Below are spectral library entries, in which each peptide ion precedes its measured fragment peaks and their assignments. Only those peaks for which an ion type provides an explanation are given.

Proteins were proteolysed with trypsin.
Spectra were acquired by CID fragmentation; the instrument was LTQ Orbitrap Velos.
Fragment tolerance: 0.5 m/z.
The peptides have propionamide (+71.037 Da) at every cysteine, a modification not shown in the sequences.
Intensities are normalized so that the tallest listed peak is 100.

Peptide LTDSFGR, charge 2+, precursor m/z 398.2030
```text
683.4;4 = y6 isotope
682.4;11 = y6
582.3;16 = y5 isotope
581.4;78 = y5
467.3;3 = y4 isotope
466.2;9 = y4
417.3;3 = b4
389.3;100 = p-H2O^2
379.3;12 = y3
362.3;3 = y3-NH3
330.1;5 = b3
312.3;3 = b3-H2O
215.1;23 = b2
187.1;11 = a2
```
Match confidence: good, 85%

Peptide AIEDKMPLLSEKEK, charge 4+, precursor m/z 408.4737
```text
620.4;2 = y5
557.3;3 = b5
538.1;3 = y9^2
520.9;16 = y13^3
483.1;100 = y12^3
477.1;90 = y12-H2O^3
472.5;36 = y8^2
440.1;9 = y11^3
359.0;4 = y9^3
315.3;7 = y8^3
185.0;4 = b2
157.1;9 = a2
```
Match confidence: firm, 99%